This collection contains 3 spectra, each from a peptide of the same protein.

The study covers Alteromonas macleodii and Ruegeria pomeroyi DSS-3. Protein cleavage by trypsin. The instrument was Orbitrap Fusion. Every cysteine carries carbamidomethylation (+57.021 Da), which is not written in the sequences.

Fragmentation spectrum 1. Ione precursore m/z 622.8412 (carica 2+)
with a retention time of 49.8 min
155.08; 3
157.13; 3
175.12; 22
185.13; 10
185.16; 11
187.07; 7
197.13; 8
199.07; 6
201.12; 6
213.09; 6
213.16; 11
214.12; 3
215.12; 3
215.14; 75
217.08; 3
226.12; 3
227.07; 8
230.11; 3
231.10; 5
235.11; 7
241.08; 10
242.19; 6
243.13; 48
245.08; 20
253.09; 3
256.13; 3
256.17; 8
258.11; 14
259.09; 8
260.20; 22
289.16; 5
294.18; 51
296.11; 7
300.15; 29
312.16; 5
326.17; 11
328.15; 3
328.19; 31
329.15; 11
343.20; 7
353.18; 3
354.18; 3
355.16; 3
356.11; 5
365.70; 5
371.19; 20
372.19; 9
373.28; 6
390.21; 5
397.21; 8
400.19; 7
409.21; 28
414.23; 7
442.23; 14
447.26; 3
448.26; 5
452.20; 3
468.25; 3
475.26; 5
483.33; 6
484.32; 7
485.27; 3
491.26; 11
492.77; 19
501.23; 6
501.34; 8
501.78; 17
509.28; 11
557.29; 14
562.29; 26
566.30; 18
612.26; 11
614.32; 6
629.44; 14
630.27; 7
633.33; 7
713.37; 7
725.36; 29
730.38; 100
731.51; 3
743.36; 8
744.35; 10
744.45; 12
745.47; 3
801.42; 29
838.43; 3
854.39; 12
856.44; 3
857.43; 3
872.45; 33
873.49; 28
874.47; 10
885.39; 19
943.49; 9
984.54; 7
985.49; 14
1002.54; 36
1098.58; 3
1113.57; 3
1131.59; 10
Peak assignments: 260.20 = y(2)+ +LK, 373.28 = y(3)+ +I, 501.34 = y(4)+ +Q, 629.44 = y(5)+ +K, 744.45 = y(6)+ +D, 873.49 = y(7)+ +E, 1002.54 = y(8)+ +E, 501.78 = y(8)++, 1131.59 = y(9)+ +E, 566.30 = y(9)++, 243.13 = b(2)+ +LE, 501.23 = b(4)+ +EE, 744.35 = b(6)+ +DK, 985.49 = b(8)+ +QI, 1098.58 = b(9)+ +L, 242.19 = y(2)-H2O+, 483.33 = y(4)-H2O+, 484.32 = y(4)-NH3+, 984.54 = y(8)-H2O+, 492.77 = y(8)-H2O++, 1113.57 = y(9)-H2O+, 557.29 = y(9)-H2O++, 854.39 = b(7)-H2O+, 215.14 = a(2)+, 614.32 = p-NH3++, 485.27 = int(DKQI)
Best hit: LEEEDKQILK
Est. probability: 99%
Apparently also in the isolation window: ADLAAAPGTAASAR (2+, m/z 621.83): 175.12 = y(1)+, 187.07 = b(2)+, 300.15 = b(3)+, 371.19 = b(4)+, 442.23 = b(5)+, 475.26 = y(5)+, 633.33 = y(7)+, 730.38 = y(8)+, 801.42 = y(9)+, 943.49 = y(11)+

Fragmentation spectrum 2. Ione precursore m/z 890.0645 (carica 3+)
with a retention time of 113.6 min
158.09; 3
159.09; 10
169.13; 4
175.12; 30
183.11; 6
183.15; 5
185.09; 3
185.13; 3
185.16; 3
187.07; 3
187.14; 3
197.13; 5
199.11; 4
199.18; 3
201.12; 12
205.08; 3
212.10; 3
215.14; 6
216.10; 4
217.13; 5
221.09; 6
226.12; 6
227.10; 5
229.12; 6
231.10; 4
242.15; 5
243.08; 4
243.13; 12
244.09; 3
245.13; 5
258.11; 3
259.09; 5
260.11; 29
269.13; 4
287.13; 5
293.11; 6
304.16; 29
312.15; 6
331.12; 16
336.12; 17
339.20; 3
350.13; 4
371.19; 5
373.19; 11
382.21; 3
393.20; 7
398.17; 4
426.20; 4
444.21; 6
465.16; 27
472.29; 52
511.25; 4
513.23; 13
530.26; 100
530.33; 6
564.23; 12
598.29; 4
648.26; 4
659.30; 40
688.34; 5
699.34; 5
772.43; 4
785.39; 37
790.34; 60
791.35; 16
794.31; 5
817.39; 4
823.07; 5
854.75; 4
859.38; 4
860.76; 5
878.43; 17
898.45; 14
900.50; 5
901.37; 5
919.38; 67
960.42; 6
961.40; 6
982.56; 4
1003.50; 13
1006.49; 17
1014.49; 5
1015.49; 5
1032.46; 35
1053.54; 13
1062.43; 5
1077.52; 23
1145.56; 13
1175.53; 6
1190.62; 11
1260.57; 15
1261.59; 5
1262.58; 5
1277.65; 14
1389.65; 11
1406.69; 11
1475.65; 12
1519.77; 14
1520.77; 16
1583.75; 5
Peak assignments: 175.12 = y(1)+ +R, 304.16 = y(2)+ +E, 530.26 = y(4)+ +PE, 659.30 = y(5)+ +E, 790.34 = y(6)+ +M, 919.38 = y(7)+ +E, 1032.46 = y(8)+ +L, 1145.56 = y(9)+ +L, 1260.57 = y(10)+ +D, 1475.65 = y(13)+ +SGA, 336.12 = b(3)+ +DGY, 465.16 = b(4)+ +E, 564.23 = b(5)+ +V, 794.31 = b(7)+ +TE, 158.09 = y(1)-NH3+, 287.13 = y(2)-NH3+, 513.23 = y(4)-NH3+, 901.37 = y(7)-H2O+, 961.40 = b(10)-H2O+, 1062.43 = b(11)-H2O+, 1175.53 = b(12)-H2O+, 183.11 = int(VT-H2O), 187.07 = int(EG), 187.14 = int(TL-CO), 197.13 = int(TL-H2O), 199.11 = int(EP-CO), 201.12 = int(VT), 215.14 = int(TL), 216.10 = int(SGA), 221.09 = int(GY), 227.10 = int(EP), 229.12 = int(EV), 231.10 = int(TE), 243.13 = int(LE), 244.09 = int(EGG), 259.09 = int(EE), 293.11 = int(YE), 331.12 = int(SGAD), 350.13 = int(GYE)
Best hit: DGYEVTEGGATLSGADLLEMEPEER
Est. probability: 99%
Apparently also in the isolation window: MQLESLAQSGFDPLSR (2+, m/z 889.94): 260.11 = b(2)+, 373.19 = b(3)+, 472.29 = y(4)+, 878.43 = y(8)+, 1006.49 = y(9)+, 1077.52 = y(10)+, 1190.62 = y(11)+, 1277.65 = y(12)+, 1406.69 = y(13)+, 1519.77 = y(14)+

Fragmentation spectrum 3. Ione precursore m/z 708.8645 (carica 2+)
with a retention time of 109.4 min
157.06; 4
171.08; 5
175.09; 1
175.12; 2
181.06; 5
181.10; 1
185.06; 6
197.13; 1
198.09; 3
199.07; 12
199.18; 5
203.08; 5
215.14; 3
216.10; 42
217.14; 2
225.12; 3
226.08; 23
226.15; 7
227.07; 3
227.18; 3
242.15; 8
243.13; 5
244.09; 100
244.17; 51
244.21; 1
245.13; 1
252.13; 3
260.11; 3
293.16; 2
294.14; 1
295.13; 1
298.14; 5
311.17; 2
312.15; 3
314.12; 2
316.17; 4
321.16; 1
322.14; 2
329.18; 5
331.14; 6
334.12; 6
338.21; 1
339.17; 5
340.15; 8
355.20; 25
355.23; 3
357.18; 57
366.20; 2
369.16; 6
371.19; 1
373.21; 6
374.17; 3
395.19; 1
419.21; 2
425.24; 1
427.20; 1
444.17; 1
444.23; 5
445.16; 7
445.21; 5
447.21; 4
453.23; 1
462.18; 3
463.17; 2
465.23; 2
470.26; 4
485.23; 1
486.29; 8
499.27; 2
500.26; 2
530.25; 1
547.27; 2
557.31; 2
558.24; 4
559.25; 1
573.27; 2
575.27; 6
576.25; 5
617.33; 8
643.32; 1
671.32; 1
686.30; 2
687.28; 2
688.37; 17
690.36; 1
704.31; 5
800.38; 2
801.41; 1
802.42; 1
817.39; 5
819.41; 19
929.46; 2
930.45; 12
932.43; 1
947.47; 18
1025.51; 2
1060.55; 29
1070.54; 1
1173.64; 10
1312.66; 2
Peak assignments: 244.17 = y(2)+ +PK, 373.21 = y(3)+ +E, 486.29 = y(4)+ +L, 617.33 = y(5)+ +M, 688.37 = y(6)+ +A, 819.41 = y(7)+ +M, 947.47 = y(8)+ +Q, 1060.55 = y(9)+ +L, 1173.64 = y(10)+ +I, 244.09 = b(2)+ +NE, 357.18 = b(3)+ +I, 470.26 = b(4)+ +L, 226.15 = y(2)-H2O+, 355.20 = y(3)-H2O+, 929.46 = y(8)-H2O+, 930.45 = y(8)-NH3+, 465.23 = y(8)-H2O++, 643.32 = y(11)-NH3++, 226.08 = b(2)-H2O+, 227.07 = b(2)-NH3+, 339.17 = b(3)-H2O+, 340.15 = b(3)-NH3+, 453.23 = b(4)-NH3+, 216.10 = a(2)+, 329.18 = a(3)+, 175.09 = int(MA-CO), 199.18 = int(IL-CO), 203.08 = int(MA), 215.14 = int(EI-CO), 217.14 = int(ML-CO), 225.12 = int(EI-H2O), 227.18 = int(IL), 242.15 = int(LQ), 243.13 = int(EI), 245.13 = int(ML), 260.11 = int(QM), 316.17 = int(AML), 331.14 = int(QMA), 334.12 = int(MAM), 355.23 = int(ILQ), 444.23 = int(LQMA), 447.21 = int(MAML), 462.18 = int(QMAM)
Best hit: NEILQMAMLEPK
Est. probability: 99%

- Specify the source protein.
  FeS assembly ATPase SufC (sufC, Q5LRV5, Ruegeria pomeroyi).

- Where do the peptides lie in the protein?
  LEEEDKQILK (11-20), DGYEVTEGGATLSGADLLEMEPEER (53-77), NEILQMAMLEPK (156-167).

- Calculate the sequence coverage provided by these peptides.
  19% of the protein: 47 of 251 residues.